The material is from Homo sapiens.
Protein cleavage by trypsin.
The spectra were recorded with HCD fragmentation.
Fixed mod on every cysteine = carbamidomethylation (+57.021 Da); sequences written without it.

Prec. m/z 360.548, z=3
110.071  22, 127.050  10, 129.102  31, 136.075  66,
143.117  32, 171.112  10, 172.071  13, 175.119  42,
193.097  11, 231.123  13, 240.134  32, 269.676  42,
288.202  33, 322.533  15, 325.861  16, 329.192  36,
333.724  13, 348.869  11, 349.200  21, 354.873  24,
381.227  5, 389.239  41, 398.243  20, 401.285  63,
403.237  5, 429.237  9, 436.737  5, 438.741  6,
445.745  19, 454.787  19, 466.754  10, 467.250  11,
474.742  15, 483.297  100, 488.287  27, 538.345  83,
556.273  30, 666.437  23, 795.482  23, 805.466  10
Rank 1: NGIEKHLLR, almost certain
Chemical formula: C47H82N16O13
Calculated mass: 1078.6247 Da
Explained intensity: 61%
Source protein: Asparagine synthetase [glutamine-hydrolyzing] (ASNS, P08243)
Protein positions: 441-449
Precursor neutral mass: 1078.622 Da
Peak identities:
110.071  22 imm H, 127.050  10 n/a, 129.102  31 n/a, 136.075  66 n/a,
143.117  32 internal GI-CO, 171.112  10 internal GI, 172.071  13 b2+, 175.119  42 y1+,
193.097  11 n/a, 231.123  13 n/a, 240.134  32 n/a, 269.676  42 y4++,
288.202  33 y2+, 322.533  15 y8+++, 325.861  16 n/a, 329.192  36 n/a,
333.724  13 y5++, 348.869  11 n/a, 349.200  21 n/a, 354.873  24 precursor-NH3+++,
381.227  5 n/a, 389.239  41 y6-H2O++, 398.243  20 y6++, 401.285  63 y3+,
403.237  5 n/a, 429.237  9 n/a, 436.737  5 n/a, 438.741  6 n/a,
445.745  19 n/a, 454.787  19 y7++, 466.754  10 n/a, 467.250  11 n/a,
474.742  15 n/a, 483.297  100 y8++, 488.287  27 n/a, 538.345  83 y4+,
556.273  30 n/a, 666.437  23 y5+, 795.482  23 y6+, 805.466  10 n/a